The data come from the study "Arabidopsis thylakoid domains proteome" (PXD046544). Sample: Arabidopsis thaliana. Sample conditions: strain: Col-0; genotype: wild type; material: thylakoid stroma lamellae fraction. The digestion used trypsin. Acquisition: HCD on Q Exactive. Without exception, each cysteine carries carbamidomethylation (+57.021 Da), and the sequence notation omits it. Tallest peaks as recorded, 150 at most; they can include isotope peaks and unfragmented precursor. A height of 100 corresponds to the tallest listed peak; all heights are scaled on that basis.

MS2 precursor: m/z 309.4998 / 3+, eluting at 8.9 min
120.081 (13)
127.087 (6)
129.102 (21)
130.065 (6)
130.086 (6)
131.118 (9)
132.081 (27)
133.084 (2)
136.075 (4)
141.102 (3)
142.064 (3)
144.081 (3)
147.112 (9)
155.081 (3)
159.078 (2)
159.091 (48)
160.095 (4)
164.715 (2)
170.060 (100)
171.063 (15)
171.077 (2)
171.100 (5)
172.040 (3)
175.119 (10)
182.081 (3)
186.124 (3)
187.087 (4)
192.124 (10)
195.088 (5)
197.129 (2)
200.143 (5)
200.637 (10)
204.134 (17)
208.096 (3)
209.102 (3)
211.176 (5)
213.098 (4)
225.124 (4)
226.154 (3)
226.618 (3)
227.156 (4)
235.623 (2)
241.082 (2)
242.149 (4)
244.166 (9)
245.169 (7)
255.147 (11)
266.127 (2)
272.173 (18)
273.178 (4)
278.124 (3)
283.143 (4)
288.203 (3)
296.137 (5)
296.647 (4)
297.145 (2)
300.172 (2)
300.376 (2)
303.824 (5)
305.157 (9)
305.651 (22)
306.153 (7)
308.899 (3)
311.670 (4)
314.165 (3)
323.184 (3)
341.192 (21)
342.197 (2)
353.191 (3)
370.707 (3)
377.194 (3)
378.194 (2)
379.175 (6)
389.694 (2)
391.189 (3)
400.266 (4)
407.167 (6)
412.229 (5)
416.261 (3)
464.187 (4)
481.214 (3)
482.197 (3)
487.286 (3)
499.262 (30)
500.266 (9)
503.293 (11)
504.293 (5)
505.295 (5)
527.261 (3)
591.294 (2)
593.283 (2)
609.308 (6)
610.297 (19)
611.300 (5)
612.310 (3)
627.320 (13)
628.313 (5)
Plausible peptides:
* WIQSAHGK, 99%
Formula: C42H63N13O11; Matched intensity: 42%; Cleavages seen: 7 of 7; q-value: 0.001; Observed mass: 925.478 Da; Specificity: one end was not made by the enzyme; Order taken from the database: none
Explained peaks:
y(1)-H2O+	129.10
y(1)-NH3+	130.09
y(1)+	147.11
imm. W	159.09
imm. W isotope	160.10
y(3)++	171.10
y(2)-H2O+	186.12
y(2)+	204.13
a(2)+	272.17
a(2)+ isotope	273.18
internal-SAH-H2O	278.12
internal-SAH	296.14
b(2)+	300.17
prec-NH3+++	303.82
y(6)-H2O++	305.16
y(6)-NH3++	305.65
y(6)-NH3++ isotope	306.15
y(6)++	314.17
y(3)-H2O+	323.18
y(3)+	341.19
y(3)+ isotope	342.20
y(7)++	370.71
y(4)+	412.23
y(5)+	499.26
y(5)+ isotope	500.27
y(6)-H2O+	609.31
y(6)-NH3+	610.30
y(6)-NH3+ isotope	611.30
y(6)+	627.32